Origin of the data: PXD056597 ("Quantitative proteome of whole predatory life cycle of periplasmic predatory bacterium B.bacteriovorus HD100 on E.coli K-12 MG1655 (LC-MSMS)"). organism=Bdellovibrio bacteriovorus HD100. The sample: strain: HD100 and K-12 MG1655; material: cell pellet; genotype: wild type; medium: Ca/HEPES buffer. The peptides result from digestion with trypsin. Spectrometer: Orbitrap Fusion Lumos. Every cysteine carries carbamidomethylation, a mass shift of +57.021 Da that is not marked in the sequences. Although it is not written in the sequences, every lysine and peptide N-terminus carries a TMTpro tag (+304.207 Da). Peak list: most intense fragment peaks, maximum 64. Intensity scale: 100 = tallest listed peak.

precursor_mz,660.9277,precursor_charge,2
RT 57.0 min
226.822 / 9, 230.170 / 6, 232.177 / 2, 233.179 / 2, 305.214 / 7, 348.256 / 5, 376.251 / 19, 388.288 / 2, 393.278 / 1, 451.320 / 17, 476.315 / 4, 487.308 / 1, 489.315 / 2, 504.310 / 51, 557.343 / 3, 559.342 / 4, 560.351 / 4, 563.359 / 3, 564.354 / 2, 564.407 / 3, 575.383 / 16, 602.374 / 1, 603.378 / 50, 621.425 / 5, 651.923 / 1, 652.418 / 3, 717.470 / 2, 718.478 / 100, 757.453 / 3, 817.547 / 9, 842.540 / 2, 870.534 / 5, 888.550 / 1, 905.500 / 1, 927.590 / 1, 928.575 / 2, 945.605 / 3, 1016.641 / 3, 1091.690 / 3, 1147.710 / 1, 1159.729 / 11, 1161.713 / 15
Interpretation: AQVPGLK, 0.99
Molecular formula: C48[13C]14H107N11[15N]4O15; Calculated mass: 1319.8422 Da; Mass error: -1.0 ppm; Share of listed intensity explained: 79%; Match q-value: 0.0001; Source protein: PLD phosphodiesterase domain-containing protein (Bd3603, Q6MHE6); Precursor neutral mass: 1319.841 Da; Stretches of unproven order: none
Fragment ions: 451.32 y1+; 564.41 y2+; 621.43 y3+; 718.48 y4+; 817.55 y5+; 945.61 y6+; 376.25 b1+; 504.31 b2+; 603.38 b3+; 757.45 b5+; 870.53 b6+; 928.58 y6-NH3+; 348.26 a1+; 476.32 a2+; 575.38 a3+; 842.54 a6+; 651.92 parent-H2O++; 652.42 parent-NH3++; 305.21 intact tag